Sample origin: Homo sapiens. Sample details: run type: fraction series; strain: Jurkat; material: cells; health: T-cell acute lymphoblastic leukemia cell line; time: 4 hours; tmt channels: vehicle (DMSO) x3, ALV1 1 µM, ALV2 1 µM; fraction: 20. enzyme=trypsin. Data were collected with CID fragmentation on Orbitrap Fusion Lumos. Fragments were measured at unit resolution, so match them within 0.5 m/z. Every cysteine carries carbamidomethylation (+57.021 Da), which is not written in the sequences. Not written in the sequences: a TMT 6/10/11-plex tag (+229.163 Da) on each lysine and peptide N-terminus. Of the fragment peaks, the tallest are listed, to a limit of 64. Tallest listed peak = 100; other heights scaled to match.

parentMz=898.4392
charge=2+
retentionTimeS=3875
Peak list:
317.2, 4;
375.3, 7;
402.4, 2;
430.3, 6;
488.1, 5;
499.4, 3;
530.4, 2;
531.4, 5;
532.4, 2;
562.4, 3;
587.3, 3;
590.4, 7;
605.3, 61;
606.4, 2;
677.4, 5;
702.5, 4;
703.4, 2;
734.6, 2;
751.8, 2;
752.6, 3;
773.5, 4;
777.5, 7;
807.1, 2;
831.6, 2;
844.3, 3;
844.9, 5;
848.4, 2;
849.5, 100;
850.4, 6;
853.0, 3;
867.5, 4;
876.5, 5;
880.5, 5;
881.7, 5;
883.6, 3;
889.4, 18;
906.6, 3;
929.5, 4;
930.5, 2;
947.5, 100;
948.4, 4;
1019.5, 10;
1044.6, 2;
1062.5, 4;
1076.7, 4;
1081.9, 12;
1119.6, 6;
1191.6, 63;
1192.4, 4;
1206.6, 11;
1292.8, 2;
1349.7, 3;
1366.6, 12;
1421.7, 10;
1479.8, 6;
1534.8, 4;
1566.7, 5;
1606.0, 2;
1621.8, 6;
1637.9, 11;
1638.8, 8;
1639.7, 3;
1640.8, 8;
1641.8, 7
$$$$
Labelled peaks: {"317.2": "b1", "375.3": "y3", "402.4": "a2", "430.3": "b2", "562.4": "a3", "587.3": "y5-H2O", "590.4": "b3", "605.3": "y5", "606.4": "y5+i", "677.4": "b4", "702.5": "y6-H2O", "734.6": "b5", "777.5": "y7", "831.6": "b6-H2O", "849.5": "b6", "850.4": "b6+i", "889.4": "p-H2O^2", "906.6": "b7", "929.5": "y9-H2O", "947.5": "y9", "948.4": "y9+i", "1019.5": "b8", "1044.6": "y10-H2O", "1062.5": "y10", "1119.6": "y11", "1191.6": "b10", "1206.6": "y12", "1292.8": "b11", "1349.7": "y13-NH3", "1366.6": "y13", "1421.7": "b12", "1479.8": "y14", "1534.8": "b13", "1621.8": "b14"}
Proposed peptide: SLCSGDGLGDTEISR
Reliability: near certain
Molecular formula: C69[13C]4H123N20[15N]O29S; Calculated mass: 1794.8621 Da; Error: +1.0 ppm; Explained intensity: 79%; Cleavages seen: 13 of 14; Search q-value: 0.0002; Protein match: HAUS augmin-like complex subunit 5 (HAUS5, O94927); Organism: Homo sapiens; Neutral mass: 1794.864 Da; Order taken from the database: G9-D10